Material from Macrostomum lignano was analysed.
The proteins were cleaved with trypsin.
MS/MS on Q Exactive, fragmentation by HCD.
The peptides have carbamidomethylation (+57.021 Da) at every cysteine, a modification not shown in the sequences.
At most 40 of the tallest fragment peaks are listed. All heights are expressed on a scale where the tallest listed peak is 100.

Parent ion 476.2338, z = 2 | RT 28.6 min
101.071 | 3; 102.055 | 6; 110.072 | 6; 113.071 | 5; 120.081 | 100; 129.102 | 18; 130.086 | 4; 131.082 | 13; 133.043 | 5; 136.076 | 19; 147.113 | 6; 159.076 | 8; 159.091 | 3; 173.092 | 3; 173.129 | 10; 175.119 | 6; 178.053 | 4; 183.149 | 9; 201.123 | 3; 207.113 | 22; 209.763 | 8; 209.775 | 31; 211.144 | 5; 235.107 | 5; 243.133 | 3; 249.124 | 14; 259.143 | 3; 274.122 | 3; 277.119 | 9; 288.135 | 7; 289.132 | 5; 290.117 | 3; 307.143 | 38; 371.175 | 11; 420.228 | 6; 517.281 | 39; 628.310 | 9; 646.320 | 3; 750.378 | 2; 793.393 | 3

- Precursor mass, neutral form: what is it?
  950.453 Da, found by subtracting 1.00728 from the m/z and multiplying the difference by 2.

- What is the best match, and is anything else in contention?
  {"ASFEPLCK": 0.99}

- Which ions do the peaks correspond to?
  120.081 = imm F | 517.281 = y4+ | 307.143 = y2+ | 207.113 = internal-SF-CO | 129.102 = y1-H2O+ | 249.124 = internal-FE-CO | 131.082 = a2+ | 371.175 = internal-PLC | 628.310 = y5-H2O+ | 183.149 = internal-PL-CO | 277.119 = internal-FE | 159.076 = b2+ | 288.135 = b3-H2O+ | 420.228 = y3+ | 147.113 = y1+ | 102.055 = imm E | 289.132 = y2-H2O+ | 133.043 = imm C(cam) | 211.144 = internal-PL | 235.107 = internal-SF | 130.086 = y1-NH3+ | 290.117 = y2-NH3+ | 274.122 = internal-LC | 259.143 = y4++ | 646.320 = y5+ | 793.393 = y6+

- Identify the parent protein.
  HATPase_c domain-containing protein (A0A1I8HGW6), residues 332 to 339 (shared; other genes: 4).

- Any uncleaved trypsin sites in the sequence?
  Count: 0.

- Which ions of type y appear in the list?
  y1, y2, y3, y4, y5 and y6.